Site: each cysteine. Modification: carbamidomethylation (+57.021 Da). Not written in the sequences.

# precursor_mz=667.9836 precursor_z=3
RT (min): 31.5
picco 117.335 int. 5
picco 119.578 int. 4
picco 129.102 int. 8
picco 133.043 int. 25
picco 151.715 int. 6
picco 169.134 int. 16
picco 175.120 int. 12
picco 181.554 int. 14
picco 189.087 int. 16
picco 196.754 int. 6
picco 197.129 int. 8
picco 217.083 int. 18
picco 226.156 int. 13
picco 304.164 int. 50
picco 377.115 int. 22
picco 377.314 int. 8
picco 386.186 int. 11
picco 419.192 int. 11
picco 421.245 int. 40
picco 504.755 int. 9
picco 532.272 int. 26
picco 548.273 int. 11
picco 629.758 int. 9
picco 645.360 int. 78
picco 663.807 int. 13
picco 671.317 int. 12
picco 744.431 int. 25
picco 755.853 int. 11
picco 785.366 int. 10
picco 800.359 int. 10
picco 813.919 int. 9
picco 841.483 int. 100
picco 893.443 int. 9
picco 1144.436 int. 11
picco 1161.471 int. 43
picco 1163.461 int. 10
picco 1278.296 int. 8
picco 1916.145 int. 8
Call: SECPKPTCSNPVLLDER
How sure: 99%
Modified residues: only the fixed ones
Formula: C82H136N24O30S2
Calculated monoisotopic mass: 2000.9296 Da
Error: -0.3 ppm
Backbone bonds with an ion: 10 of 16
Observed mass: 2000.929 Da
Order not shown by the fragments: S1-E2, P4-T7, C8-N10
Peak annotations: 133.043 Imm-C(cam), 169.134 internal PV-CO, 175.120 y1, 189.087 a2, 197.129 internal PV, 217.083 b2, 226.156 internal PK, 304.164 y2, 377.115 b3, 386.186 internal CPK, 419.192 y3, 421.245 y7(2+), 532.272 y4, 645.360 y5, 744.431 y6, 800.359 b7, 841.483 y7, 893.443 y15(2+), 1144.436 b10-NH3, 1161.471 b10

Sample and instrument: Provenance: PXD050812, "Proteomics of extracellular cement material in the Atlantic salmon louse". This sample is of Lepeophtheirus salmonis origin. The study characterises major vault protein paralogues in the salmon louse and their expression across tissues. A single gel band at about 100 kDa from cement of adult female lice was analysed by proteomics to identify the protein. Experimental condition: material: cement (egg string material); time: adult female; extract: SDS-PAGE gel band at 100 kDa. Cleavage enzyme: trypsin. Fragmentation by HCD; spectra measured on Orbitrap Eclipse.